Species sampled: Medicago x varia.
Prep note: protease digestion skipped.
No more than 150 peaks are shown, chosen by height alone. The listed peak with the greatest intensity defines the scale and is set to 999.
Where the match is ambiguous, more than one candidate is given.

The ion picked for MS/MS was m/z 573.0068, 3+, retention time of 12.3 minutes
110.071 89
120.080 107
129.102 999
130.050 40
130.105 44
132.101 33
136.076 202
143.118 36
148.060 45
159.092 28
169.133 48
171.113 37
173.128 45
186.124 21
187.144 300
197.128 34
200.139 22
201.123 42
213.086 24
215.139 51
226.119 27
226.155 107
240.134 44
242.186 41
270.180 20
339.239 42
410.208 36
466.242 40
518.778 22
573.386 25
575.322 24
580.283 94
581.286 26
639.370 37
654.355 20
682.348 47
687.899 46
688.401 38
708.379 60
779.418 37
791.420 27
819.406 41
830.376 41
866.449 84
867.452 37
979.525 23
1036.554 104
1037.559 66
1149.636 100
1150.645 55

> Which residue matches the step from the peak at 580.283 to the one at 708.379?
A difference of 128.096 is observed; it matches lysine (K), residue mass 128.095.

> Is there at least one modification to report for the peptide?
Negative.

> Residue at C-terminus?
A (alanine).

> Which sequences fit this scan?
TIKPKLGLSAKNYGRA
ID confidence: 0.99

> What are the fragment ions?
136.076 -> immonium Y, 187.144 -> a2, 197.128 -> b2-H2O, 215.139 -> b2, 339.239 -> IKP internal, 466.242 -> y4, 518.778 -> y10^2, 575.322 -> y11^2, 580.283 -> y5, 581.286 -> y5 13C, 639.370 -> y12^2, 687.899 -> y13^2, 688.401 -> y13^2 13C, 708.379 -> y6, 779.418 -> y7, 866.449 -> y8, 867.452 -> y8 13C, 979.525 -> y9, 1036.554 -> y10, 1037.559 -> y10 13C, 1149.636 -> y11, 1150.645 -> y11 13C

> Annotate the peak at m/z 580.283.
Peak m/z 580.283 -> y5: the last 5 residues (NYGRA), charge 1+.

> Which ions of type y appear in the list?
y4, y5, y6, y7, y8, y9, y10, y11, y12 and y13.

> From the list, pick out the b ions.
b2.

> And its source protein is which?
Ribulose bisphosphate carboxylase large chain (rbcL, P04991, Medicago sativa), residues 173 to 188 (not unique: other genes encoding it, 10).